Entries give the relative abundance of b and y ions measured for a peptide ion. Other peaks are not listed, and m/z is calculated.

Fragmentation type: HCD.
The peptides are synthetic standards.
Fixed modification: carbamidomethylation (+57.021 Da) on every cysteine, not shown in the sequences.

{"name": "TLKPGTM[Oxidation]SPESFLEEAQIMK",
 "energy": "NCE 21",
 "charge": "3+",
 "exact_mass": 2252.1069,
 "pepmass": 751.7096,
 "mz": [147.113, 215.139, 278.153, 343.234, 373.199, 391.237, 416.715, 424.713, 481.255, 519.296, 529.763, 554.789, 573.279, 590.333, 598.305, 646.813, 703.355, 711.353, 719.376, 745.391, 754.869, 767.877, 828.386, 832.423, 848.418, 867.916, 931.946, 955.947, 961.502, 988.488, 1019.995, 1054.008, 1058.519, 1108.571, 1145.551, 1195.603, 1292.619, 1324.645, 1405.703, 1421.698],
 "I": [26, 21, 26, 19, 2, 18, 7, 4, 16, 21, 16, 9, 12, 25, 5, 18, 21, 44, 56, 11, 12, 14, 4, 32, 100, 7, 9, 58, 53, 12, 32, 11, 9, 16, 7, 16, 9, 4, 4, 5],
 "ann": ["y1", "b2", "y2", "b3", "b7++", "y3", "b8++", "y7++", "y8++", "y4", "b10++", "y9++", "b11++", "y5", "y10++", "b12++", "b13++", "y12++", "y6", "b7", "y13++", "b14++", "y14++", "b8", "y7", "b16++", "b17++", "y17++", "y8", "b18++", "y18++", "b19++", "b10", "y9", "b11", "y10", "b12", "y11", "b13", "y12"]}

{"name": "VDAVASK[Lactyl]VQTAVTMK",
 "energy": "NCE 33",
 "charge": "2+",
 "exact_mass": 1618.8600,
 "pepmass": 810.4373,
 "mz": [147.113, 215.103, 278.153, 286.140, 379.201, 385.208, 456.245, 478.269, 549.307, 650.354, 743.393, 778.413, 842.462, 877.481, 1071.568, 1077.597, 1164.629, 1235.666, 1334.735],
 "I": [12, 47, 9, 100, 27, 8, 4, 15, 12, 15, 4, 20, 2, 33, 2, 11, 32, 46, 5],
 "ann": ["y1", "b2", "y2", "b3", "y3", "b4", "b5", "y4", "y5", "y6", "b7", "y7", "b8", "y8", "b10", "y9", "y10", "y11", "y12"]}

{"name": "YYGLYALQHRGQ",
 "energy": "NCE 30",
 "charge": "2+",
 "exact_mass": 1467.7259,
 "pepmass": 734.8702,
 "mz": [147.076, 327.134, 360.199, 384.155, 497.258, 543.296, 571.807, 625.316, 633.325, 653.339, 738.401, 809.438, 844.424, 972.483, 1085.585, 1142.607],
 "I": [51, 35, 19, 100, 48, 13, 39, 46, 6, 27, 52, 77, 9, 91, 8, 55],
 "ann": ["y1", "b2", "y3", "b3", "y4", "y9++", "y10++", "y5", "b10++", "y11++", "y6", "y7", "b7", "b8", "y9", "y10"]}

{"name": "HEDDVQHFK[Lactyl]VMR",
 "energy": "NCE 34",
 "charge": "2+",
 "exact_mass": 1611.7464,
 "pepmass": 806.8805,
 "mz": [175.119, 267.109, 306.159, 382.136, 405.228, 445.239, 497.163, 596.231, 605.344, 724.290, 738.351, 752.412, 861.349, 889.471, 1017.530, 1116.598, 1208.533, 1231.625, 1307.601, 1346.652, 1475.695],
 "I": [38, 80, 12, 21, 19, 5, 43, 19, 17, 20, 9, 36, 9, 69, 63, 38, 9, 34, 6, 100, 56],
 "ann": ["y1", "b2", "y2", "b3", "y3", "y6++", "b4", "b5", "y4", "b6", "y11++", "y5", "b7", "y6", "y7", "y8", "b9", "y9", "b10", "y10", "y11"]}

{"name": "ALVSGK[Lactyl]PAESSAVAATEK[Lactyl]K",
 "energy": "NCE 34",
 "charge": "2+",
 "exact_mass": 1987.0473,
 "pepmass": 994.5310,
 "mz": [147.113, 185.128, 284.197, 347.229, 371.229, 428.250, 476.271, 577.319, 628.366, 648.356, 680.851, 719.393, 818.462, 889.499, 976.531, 1063.563, 1192.606, 1263.643, 1360.695, 1560.812, 1617.833, 1704.865],
 "I": [2, 18, 11, 16, 6, 5, 2, 12, 9, 12, 5, 18, 9, 8, 8, 15, 11, 6, 100, 3, 3, 8],
 "ann": ["y1", "b2", "b3", "y2", "b4", "b5", "y3", "y4", "b6", "y5", "y13++", "y6", "y7", "y8", "y9", "y10", "y11", "y12", "y13", "y14", "y15", "y16"]}

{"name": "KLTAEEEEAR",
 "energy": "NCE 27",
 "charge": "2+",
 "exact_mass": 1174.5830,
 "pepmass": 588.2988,
 "mz": [175.119, 242.186, 246.156, 343.234, 375.199, 414.271, 467.709, 504.241, 524.251, 543.314, 633.284, 672.356, 762.326, 801.399, 833.364, 930.441, 934.411, 1001.479, 1047.495],
 "I": [5, 18, 8, 6, 5, 5, 2, 9, 2, 5, 12, 4, 19, 3, 29, 7, 100, 4, 48],
 "ann": ["y1", "b2", "y2", "b3", "y3", "b4", "y8++", "y4", "y9++", "b5", "y5", "b6", "y6", "b7", "y7", "b8", "y8", "b9", "y9"]}

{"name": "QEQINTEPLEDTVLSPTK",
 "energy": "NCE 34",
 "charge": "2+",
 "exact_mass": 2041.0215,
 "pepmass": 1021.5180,
 "mz": [147.113, 248.160, 258.108, 345.213, 386.167, 432.245, 545.329, 644.398, 745.445, 860.472, 989.515, 1199.652, 1328.694, 1543.785, 1656.869],
 "I": [18, 10, 32, 42, 50, 54, 19, 10, 19, 15, 9, 100, 16, 38, 9],
 "ann": ["y1", "y2", "b2", "y3", "b3", "y4", "y5", "y6", "y7", "y8", "y9", "y11", "y12", "y14", "y15"]}

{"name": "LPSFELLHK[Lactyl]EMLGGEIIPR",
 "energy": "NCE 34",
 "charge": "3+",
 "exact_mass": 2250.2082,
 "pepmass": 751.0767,
 "mz": [175.119, 211.144, 272.172, 298.176, 385.256, 469.261, 493.279, 498.340, 569.319, 574.287, 627.382, 633.840, 684.404, 687.371, 699.360, 726.387, 741.425, 782.929, 800.455, 839.471, 854.509, 903.993, 937.514, 977.527, 985.550, 1021.043, 1069.569, 1114.593, 1266.673, 1314.709, 1397.713, 1451.767, 1564.852, 1677.936],
 "I": [17, 13, 35, 7, 36, 2, 2, 24, 8, 13, 8, 16, 21, 11, 6, 28, 100, 3, 3, 4, 46, 3, 5, 13, 36, 35, 13, 38, 7, 35, 7, 26, 7, 3],
 "ann": ["y1", "b2", "y2", "b3", "y3", "b8++", "y9++", "y4", "b9++", "b5", "y5", "b10++", "y6", "b6", "b11++", "y12++", "y7", "y13++", "b7", "y14++", "y8", "y15++", "b8", "y16++", "y9", "y17++", "y18++", "y10", "b10", "y11", "b11", "y12", "y13", "y14"]}

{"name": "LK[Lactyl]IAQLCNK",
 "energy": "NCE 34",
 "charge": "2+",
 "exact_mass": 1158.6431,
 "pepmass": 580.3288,
 "mz": [147.113, 261.156, 314.207, 427.292, 498.329, 626.387],
 "I": [15, 20, 100, 17, 4, 4],
 "ann": ["y1", "y2", "b2", "b3", "b4", "b5"]}

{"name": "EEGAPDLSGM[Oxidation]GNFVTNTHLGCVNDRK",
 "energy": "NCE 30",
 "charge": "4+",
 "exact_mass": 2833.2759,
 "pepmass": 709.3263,
 "mz": [147.113, 152.111, 259.092, 303.214, 316.114, 387.151, 472.233, 481.248, 484.204, 532.284, 549.777, 554.279, 592.293, 599.231, 600.301, 657.323, 679.319, 707.846, 712.315, 746.025, 757.381, 784.367, 791.383, 799.347, 816.718, 830.915, 848.404, 856.368, 887.936, 916.447, 937.405, 961.488, 989.965, 1018.475, 1061.991, 1098.547, 1118.534, 1199.595, 1414.686],
 "I": [3, 1, 15, 21, 22, 16, 3, 3, 2, 6, 13, 2, 2, 13, 7, 23, 6, 100, 12, 3, 75, 6, 9, 9, 74, 49, 44, 9, 16, 55, 3, 22, 6, 18, 18, 11, 6, 3, 3],
 "ann": ["y1", "y2++", "b2", "y2", "b3", "b4", "y12+++", "y8++", "b5", "y4", "y9++", "y14+++", "y15+++", "b6", "y10++", "y11++", "y18+++", "y12++", "b7", "y20+++", "y13++", "y21+++", "y6", "b8", "y22+++", "y14++", "y7", "b9", "y15++", "y16++", "b18++", "y8", "y17++", "y18++", "y19++", "y9", "y20++", "y10", "y12"]}

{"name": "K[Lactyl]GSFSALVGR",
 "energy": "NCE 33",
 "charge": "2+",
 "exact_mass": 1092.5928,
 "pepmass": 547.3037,
 "mz": [175.119, 232.140, 258.145, 331.209, 345.177, 444.293, 447.246, 492.245, 515.330, 579.277, 602.362, 650.314, 749.430, 763.398, 836.462, 862.467, 893.484],
 "I": [9, 25, 41, 19, 55, 18, 1, 2, 27, 1, 68, 2, 48, 1, 74, 1, 100],
 "ann": ["y1", "y2", "b2", "y3", "b3", "y4", "y9++", "b4", "y5", "b5", "y6", "b6", "y7", "b7", "y8", "b8", "y9"]}

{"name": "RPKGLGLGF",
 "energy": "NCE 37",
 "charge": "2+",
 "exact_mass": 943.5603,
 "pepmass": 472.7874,
 "mz": [166.086, 223.108, 254.161, 276.684, 305.195, 336.192, 361.737, 382.256, 390.248, 439.278, 552.362, 609.383, 691.414, 722.467, 779.489, 788.466],
 "I": [100, 75, 12, 2, 4, 2, 4, 9, 6, 13, 19, 79, 2, 32, 35, 1],
 "ann": ["y1", "y2", "b2", "b5++", "b6++", "y3", "b7++", "b3", "b8++", "b4", "b5", "b6", "y7", "b7", "b8", "y8"]}